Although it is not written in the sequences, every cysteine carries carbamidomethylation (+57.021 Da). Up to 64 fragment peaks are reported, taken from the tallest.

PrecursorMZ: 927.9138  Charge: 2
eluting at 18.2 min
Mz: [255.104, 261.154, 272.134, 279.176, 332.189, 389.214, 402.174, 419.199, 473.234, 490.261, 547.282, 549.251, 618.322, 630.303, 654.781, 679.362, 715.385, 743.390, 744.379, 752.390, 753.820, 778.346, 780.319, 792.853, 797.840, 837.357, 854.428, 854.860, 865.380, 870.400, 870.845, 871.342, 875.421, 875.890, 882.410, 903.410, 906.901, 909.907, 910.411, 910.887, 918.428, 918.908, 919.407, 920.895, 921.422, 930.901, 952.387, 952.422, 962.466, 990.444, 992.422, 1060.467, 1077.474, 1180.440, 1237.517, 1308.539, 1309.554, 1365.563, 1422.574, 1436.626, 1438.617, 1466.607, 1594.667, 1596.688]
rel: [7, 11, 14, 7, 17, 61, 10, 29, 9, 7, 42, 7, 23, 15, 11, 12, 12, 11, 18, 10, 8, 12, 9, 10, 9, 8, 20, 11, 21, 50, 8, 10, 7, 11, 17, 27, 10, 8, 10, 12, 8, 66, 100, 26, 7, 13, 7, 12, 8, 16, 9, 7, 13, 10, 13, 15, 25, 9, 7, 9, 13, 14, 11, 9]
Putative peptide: DRFPNLCSSCAGTGANK (confidence 99%)
Mods: only the fixed ones | Theoretical neutral mass: 1853.8149 Da | Precursor mass error: -1.0 ppm | Share of listed intensity explained: 68% | Backbone bonds with an ion: 15 of 16 | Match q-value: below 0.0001 | Protein: Lactotransferrin (Ltf, P08071) | Residues: 182-198 | Species: Mus musculus
Fragment annotation: 255.104 b2-NH3, 261.154 y2, 272.134 b2, 332.189 y3, 389.214 y4, 402.174 b3-NH3, 419.199 b3, 473.234 y5-NH3, 490.261 y5, 547.282 y6, 618.322 y7, 630.303 b5, 654.781 b11++, 715.385 a6, 743.390 b6, 778.346 y8, 797.840 b15++, 854.860 b16++, 865.380 y9, 870.400 y16++, 875.421 a7, 903.410 b7, 918.908 p-H2O++, 919.407 p-NH3++, 952.422 y10, 990.444 b8, 1077.474 b9, 1237.517 b10, 1308.539 b11, 1365.563 b12, 1436.626 y14, 1438.617 a13, 1466.607 b13, 1594.667 b15

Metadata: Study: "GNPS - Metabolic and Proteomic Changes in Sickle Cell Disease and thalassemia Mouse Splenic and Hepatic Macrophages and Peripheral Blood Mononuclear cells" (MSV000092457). The sample was obtained from Mus musculus. Sample conditions: material: spleen macrophages; health: beta-thalassemia; genotype: Hbbth3/+ (heterozygous beta1/beta2 globin deletion). The peptides come from proteins digested with trypsin. Spectrometer: timsTOF Pro 2.